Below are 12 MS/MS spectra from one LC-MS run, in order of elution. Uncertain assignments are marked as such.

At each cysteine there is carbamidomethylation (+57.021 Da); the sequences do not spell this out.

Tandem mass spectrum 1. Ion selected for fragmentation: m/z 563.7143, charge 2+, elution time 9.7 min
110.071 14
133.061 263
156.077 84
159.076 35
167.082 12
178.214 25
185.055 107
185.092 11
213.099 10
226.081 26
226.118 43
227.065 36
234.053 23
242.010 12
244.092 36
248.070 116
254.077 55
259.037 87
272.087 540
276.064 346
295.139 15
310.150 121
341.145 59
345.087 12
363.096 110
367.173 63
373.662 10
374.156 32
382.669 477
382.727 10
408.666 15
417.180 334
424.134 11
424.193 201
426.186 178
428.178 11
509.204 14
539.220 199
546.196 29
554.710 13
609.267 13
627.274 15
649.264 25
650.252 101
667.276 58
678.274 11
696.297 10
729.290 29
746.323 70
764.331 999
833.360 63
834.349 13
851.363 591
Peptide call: DCSPQN(deam)GGPGH (confident, 99%)
Molecular formula: C43H63N15O19S
Calculated mass: 1125.4145 Da
Cleavages seen: 9 of 10
Measured neutral mass: 1125.414 Da
Annotation: 110.071 (immonium H), 156.077 (y1), 167.082 (internal SP-H2O), 185.092 (internal SP), 213.099 (y2), 226.118 (internal PQ), 244.092 (internal QN(deam)), 248.070 (a2), 276.064 (b2), 310.150 (y3), 341.145 (internal PQN(deam)), 345.087 (b3-H2O), 363.096 (b3), 367.173 (y4), 374.156 (y8-NH3++), 382.669 (y8++), 417.180 (y9-H2O++), 424.193 (y5), 426.186 (y9++), 428.178 (internal SPQN(deam)), 539.220 (y6), 554.710 (precursor-H2O++), 650.252 (y7-NH3), 667.276 (y7), 764.331 (y8), 833.360 (y9-H2O), 851.363 (y9)

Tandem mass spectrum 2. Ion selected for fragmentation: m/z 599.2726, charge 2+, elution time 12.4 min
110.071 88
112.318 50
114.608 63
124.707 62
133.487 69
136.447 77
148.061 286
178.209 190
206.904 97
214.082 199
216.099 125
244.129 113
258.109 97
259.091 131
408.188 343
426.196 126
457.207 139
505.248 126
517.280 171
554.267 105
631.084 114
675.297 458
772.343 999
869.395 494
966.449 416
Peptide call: GSSPPPPQSSQE (probable, 90%)
Molecular formula: C49H76N14O21
Calculated mass: 1196.5309 Da
Cleavages seen: 5 of 11
Measured neutral mass: 1196.531 Da
Termini: one end was not made by the enzyme
Annotation: 148.061 (y1), 214.082 (b3-H2O), 216.099 (internal QS), 258.109 (y2-H2O), 259.091 (y2-NH3), 408.188 (b5-H2O), 426.196 (b5), 675.297 (y6), 772.343 (y7), 869.395 (y8), 966.449 (y9)

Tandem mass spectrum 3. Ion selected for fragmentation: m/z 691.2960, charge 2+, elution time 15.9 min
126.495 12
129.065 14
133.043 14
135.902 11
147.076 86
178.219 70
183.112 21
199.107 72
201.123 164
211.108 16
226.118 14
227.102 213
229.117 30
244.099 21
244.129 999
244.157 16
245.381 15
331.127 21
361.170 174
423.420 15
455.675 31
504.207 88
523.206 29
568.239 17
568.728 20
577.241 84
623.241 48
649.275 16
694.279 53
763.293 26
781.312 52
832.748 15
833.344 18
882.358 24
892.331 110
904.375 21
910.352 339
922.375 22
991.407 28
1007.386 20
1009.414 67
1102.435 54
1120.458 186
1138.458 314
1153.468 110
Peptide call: EVPGEHSDASEPQ (probable, 90%)
Molecular formula: C56H84N16O25
Calculated mass: 1380.5794 Da
Cleavages seen: 5 of 12
Measured neutral mass: 1380.577 Da
Annotation: 129.065 (y1-H2O), 147.076 (y1), 201.123 (a2), 211.108 (b2-H2O), 226.118 (y2-H2O), 227.102 (y2-NH3), 229.117 (b2), 244.129 (y2), 568.239 (y11-H2O++), 568.728 (y11-NH3++), 577.241 (y11++), 623.241 (internal PGEHSD), 833.344 (b8-H2O), 904.375 (b9-H2O), 922.375 (b9), 991.407 (b10-H2O), 1009.414 (b10), 1120.458 (b11-H2O), 1138.458 (b11), 1153.468 (y11)

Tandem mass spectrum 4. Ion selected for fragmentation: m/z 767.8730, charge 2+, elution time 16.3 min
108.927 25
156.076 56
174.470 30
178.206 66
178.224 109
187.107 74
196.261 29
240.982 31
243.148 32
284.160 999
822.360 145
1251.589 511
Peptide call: KATEPPPSQEGEPPA (possible, 60%)
Measured neutral mass: 1533.731 Da
Annotation: 187.107 (y2), 284.160 (y3), 1251.589 (b12)

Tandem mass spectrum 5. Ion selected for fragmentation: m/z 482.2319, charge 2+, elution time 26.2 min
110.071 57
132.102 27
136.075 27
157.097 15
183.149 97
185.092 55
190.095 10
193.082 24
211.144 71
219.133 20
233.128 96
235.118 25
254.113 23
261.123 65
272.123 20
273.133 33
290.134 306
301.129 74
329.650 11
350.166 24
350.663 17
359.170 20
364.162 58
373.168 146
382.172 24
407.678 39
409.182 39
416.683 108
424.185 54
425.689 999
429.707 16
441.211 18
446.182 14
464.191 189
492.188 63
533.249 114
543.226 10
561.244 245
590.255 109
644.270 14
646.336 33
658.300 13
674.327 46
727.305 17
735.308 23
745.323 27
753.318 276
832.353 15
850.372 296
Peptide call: LPYYHPSS (confident, 99%)
Molecular formula: C46H62N10O13
Calculated mass: 962.4498 Da
Cleavages seen: 6 of 7
Measured neutral mass: 962.449 Da
Termini: one end was not made by the enzyme
Annotation: 110.071 (immonium H), 136.075 (immonium Y), 157.097 (internal PS-CO), 183.149 (a2), 185.092 (internal PS), 193.082 (y2), 211.144 (b2), 233.128 (internal PY-CO), 235.118 (internal HP), 261.123 (internal PY), 272.123 (y3-H2O), 273.133 (internal YH-CO), 290.134 (y3), 301.129 (internal YH), 409.182 (y4-H2O), 416.683 (y7-H2O++), 424.185 (internal PYY), 425.689 (y7++), 429.707 (b7++), 464.191 (internal YYH), 561.244 (internal PYYH), 590.255 (y5), 646.336 (a5), 658.300 (internal PYYHP), 674.327 (b5), 735.308 (y6-H2O), 745.323 (internal PYYHPS), 753.318 (y6), 832.353 (y7-H2O), 850.372 (y7)

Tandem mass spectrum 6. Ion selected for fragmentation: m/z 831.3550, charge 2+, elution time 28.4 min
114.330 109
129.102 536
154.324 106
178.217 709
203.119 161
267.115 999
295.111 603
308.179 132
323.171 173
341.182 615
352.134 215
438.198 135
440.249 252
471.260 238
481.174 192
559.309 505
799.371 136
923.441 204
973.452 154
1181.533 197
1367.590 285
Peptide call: M(ox)FGEEESYNPDKVT (probable, 90%)
Molecular formula: C71H104N16O28S
Calculated mass: 1660.6927 Da
Cleavages seen: 5 of 13
Measured neutral mass: 1660.695 Da
Termini: one end was not made by the enzyme
Annotation: 267.115 (a2), 295.111 (b2), 341.182 (internal PDK), 352.134 (b3), 440.249 (internal PDKV), 481.174 (b4), 559.309 (y5), 923.441 (y8), 1181.533 (y10), 1367.590 (y12)

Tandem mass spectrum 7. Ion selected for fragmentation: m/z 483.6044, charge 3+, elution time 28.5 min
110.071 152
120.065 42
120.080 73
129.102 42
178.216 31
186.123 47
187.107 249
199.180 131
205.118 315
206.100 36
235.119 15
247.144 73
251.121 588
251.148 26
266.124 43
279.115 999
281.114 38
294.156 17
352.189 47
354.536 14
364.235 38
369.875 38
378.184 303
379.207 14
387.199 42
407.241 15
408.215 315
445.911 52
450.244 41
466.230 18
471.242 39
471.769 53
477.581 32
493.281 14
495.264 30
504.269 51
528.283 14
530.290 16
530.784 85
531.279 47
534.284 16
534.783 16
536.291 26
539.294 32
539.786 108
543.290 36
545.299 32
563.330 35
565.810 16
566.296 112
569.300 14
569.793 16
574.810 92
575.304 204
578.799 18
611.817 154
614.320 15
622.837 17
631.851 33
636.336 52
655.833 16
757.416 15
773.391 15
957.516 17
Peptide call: unknown
Measured neutral mass: 1447.791 Da

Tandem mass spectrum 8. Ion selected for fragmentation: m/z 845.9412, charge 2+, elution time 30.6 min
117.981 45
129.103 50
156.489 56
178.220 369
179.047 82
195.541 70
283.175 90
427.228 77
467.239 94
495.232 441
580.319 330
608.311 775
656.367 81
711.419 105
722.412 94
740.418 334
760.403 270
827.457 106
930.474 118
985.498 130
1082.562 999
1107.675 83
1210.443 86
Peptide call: NVSGHLPPGAPGKVSIC as its M+1 isotope (probable, 90%)
Molecular formula: C73H120N22O22S
Calculated mass: 1688.8668 Da
Cleavages seen: 6 of 16
Measured neutral mass: 1689.868 Da (M+1 peak)
Annotation: 179.047 (y1), 283.175 (internal PGK), 495.232 (b5), 580.319 (a6), 608.311 (b6), 656.367 (b14++), 760.403 (y7), 930.474 (b10), 985.498 (y10), 1082.562 (y11)

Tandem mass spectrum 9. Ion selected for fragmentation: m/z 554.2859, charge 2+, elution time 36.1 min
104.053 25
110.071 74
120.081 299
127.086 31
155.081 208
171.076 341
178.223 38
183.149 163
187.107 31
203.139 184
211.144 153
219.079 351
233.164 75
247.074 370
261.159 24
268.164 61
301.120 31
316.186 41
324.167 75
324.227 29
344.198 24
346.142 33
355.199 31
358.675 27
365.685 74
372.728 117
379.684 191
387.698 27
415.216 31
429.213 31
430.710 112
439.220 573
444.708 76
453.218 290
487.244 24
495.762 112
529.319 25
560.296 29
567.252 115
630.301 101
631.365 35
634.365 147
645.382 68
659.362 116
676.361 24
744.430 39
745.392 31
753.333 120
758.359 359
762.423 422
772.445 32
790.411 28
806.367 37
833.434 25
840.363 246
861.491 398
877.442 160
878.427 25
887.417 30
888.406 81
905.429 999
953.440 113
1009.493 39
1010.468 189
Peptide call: N(deam)MVQRQFIA (confident, 99%)
Molecular formula: C48H78N14O14S
Calculated mass: 1106.5543 Da
Cleavages seen: 6 of 8
Measured neutral mass: 1106.557 Da
Annotation: 104.053 (immonium M), 120.081 (immonium F), 203.139 (y2), 219.079 (a2), 233.164 (internal FI-CO), 247.074 (b2), 261.159 (internal FI), 346.142 (b3), 379.684 (b6++), 444.708 (b7-NH3++), 453.218 (b7++), 560.296 (internal QRQF), 630.301 (b5), 634.365 (y5), 745.392 (y6-NH3), 758.359 (b6), 762.423 (y6), 861.491 (y7), 887.417 (b7-H2O), 888.406 (b7-NH3), 905.429 (b7)

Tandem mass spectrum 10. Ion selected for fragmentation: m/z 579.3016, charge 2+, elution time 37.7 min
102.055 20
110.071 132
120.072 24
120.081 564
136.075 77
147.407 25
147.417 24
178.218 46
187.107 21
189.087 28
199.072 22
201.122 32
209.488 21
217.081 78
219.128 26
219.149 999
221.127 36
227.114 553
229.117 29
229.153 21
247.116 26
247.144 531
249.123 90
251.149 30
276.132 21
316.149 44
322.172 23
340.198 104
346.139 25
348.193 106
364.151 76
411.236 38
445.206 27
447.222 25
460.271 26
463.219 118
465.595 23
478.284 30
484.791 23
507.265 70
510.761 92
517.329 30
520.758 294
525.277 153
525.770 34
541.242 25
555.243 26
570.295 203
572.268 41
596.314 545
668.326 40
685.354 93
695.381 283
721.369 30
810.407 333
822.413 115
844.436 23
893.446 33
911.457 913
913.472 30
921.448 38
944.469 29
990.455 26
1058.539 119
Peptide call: VFTDVANAIHA (confident, 99%)
Molecular formula: C52H80N14O16
Calculated mass: 1156.5877 Da
Cleavages seen: 9 of 10
Measured neutral mass: 1156.589 Da
Termini: one end was not made by the enzyme
Annotation: 110.071 (immonium H), 120.081 (immonium F), 189.087 (internal TD-CO), 199.072 (internal TD-H2O), 217.081 (internal TD), 219.149 (a2), 221.127 (internal FT-CO), 227.114 (y2), 247.144 (b2), 249.123 (internal FT), 251.149 (internal IH), 316.149 (internal TDV), 340.198 (y3), 346.139 (internal FTD-H2O), 348.193 (b3), 364.151 (internal FTD), 411.236 (y4), 445.206 (b4-H2O), 447.222 (y9-H2O++), 463.219 (b4), 520.758 (y10-H2O++), 525.277 (y5), 525.770 (b10-H2O++), 570.295 (precursor-H2O++), 596.314 (y6), 695.381 (y7), 810.407 (y8), 893.446 (y9-H2O), 911.457 (y9), 913.472 (b9-H2O), 1058.539 (y10)

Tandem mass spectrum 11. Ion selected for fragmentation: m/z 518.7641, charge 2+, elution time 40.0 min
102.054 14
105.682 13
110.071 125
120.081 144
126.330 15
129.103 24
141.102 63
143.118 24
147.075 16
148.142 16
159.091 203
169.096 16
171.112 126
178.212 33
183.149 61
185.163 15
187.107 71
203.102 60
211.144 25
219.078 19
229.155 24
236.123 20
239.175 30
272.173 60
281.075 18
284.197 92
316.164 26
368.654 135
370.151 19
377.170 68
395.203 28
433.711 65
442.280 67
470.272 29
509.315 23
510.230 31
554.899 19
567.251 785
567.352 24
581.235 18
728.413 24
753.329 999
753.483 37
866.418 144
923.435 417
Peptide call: GLLWGDRGY (likely, 75%)
Measured neutral mass: 1035.514 Da
Annotation: 143.118 (a2), 159.091 (immonium W), 171.112 (b2), 284.197 (b3), 368.654 (y6-NH3++), 377.170 (y6++), 395.203 (y3), 433.711 (y7++), 442.280 (a4), 470.272 (b4), 510.230 (y4), 567.251 (y5), 753.329 (y6), 866.418 (y7)

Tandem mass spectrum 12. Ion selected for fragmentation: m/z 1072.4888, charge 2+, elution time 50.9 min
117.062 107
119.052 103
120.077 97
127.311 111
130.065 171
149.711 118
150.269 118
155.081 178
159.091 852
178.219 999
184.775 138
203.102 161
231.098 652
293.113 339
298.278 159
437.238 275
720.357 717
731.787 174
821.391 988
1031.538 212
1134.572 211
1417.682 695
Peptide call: GPEPPLETPLAAEDWETEY (probable, 90%)
Molecular formula: C97H138N20O35
Calculated mass: 2142.9633 Da
Cleavages seen: 4 of 18
Measured neutral mass: 2142.963 Da
Annotation: 155.081 (b2), 159.091 (immonium W), 203.102 (internal ET-CO), 231.098 (internal ET), 293.113 (y2-H2O), 437.238 (internal EPPL), 720.357 (b7), 1031.538 (b10), 1417.682 (b14)

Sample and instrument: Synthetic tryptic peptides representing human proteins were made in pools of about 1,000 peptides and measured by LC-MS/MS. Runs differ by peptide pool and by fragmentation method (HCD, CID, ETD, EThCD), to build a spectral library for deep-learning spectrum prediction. The sample: run type: standard; material: synthetic tryptic peptide pool. MS instrument: Orbitrap Fusion ETD | fragmentation: HCD. These are synthetic peptides, not a digest.